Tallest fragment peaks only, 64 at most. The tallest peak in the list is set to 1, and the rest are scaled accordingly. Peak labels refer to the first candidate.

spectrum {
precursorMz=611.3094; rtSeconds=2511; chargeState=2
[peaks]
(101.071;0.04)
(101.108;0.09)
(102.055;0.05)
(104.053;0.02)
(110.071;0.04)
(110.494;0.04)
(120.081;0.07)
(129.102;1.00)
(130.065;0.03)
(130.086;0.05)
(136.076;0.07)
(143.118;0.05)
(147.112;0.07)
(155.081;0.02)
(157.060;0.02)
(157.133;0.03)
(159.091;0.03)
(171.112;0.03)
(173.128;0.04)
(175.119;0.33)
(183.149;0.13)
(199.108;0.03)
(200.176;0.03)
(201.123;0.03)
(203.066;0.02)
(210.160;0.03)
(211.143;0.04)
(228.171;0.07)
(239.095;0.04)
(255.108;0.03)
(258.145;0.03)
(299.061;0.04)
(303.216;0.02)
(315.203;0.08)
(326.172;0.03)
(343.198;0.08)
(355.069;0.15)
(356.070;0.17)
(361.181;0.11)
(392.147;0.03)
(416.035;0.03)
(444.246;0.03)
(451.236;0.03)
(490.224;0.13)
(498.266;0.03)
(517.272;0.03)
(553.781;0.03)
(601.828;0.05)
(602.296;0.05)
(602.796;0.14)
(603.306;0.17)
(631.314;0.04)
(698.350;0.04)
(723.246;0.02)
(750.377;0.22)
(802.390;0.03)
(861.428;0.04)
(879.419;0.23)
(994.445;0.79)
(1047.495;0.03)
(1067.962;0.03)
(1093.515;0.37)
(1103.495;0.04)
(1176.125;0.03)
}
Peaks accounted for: y1 175.119 | y3 361.181 | y4 490.224 | y5 603.306 | y6 750.377 | y7 879.419 | y8 994.445 | y9 1093.515 | b2 228.171 | b3 343.198 | b7 861.428 | b9 1047.495 | b2-H2O 210.160 | b2-NH3 211.143 | b3-NH3 326.172 | a1 101.108 | a2 200.176 | a3 315.203 | precursor-H2O^2 602.296 | precursor-NH3^2 602.796 | internal DEF 392.147 | immonium E 102.055 | immonium F 120.081
Potential peptides:
- KVDEFIEADR, confident
PTMs: none; Molecular formula: C53H84N14O19; Monoisotopic mass: 1220.6037 Da; Error: +0.4 ppm; Intensity explained: 54%; Cleavages seen: 8 of 9; Order taken from the database: A8-D9

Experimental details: The sample was prepared from Marchantia polymorpha. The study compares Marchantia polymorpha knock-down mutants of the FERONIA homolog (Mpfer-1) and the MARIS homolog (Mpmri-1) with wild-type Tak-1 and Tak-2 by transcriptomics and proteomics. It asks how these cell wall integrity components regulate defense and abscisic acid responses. Experimental condition: run type: fraction series; material: thallus with rhizoids; pooled conditions: Tak-1, Tak-2, Mpfer-1, Mpmri-1; extract: strong cation exchange fractionation; fraction: SCX fraction 7. The enzyme used for digestion was trypsin. For these measurements the instrument was Q Exactive Plus and fragmentation was done by HCD.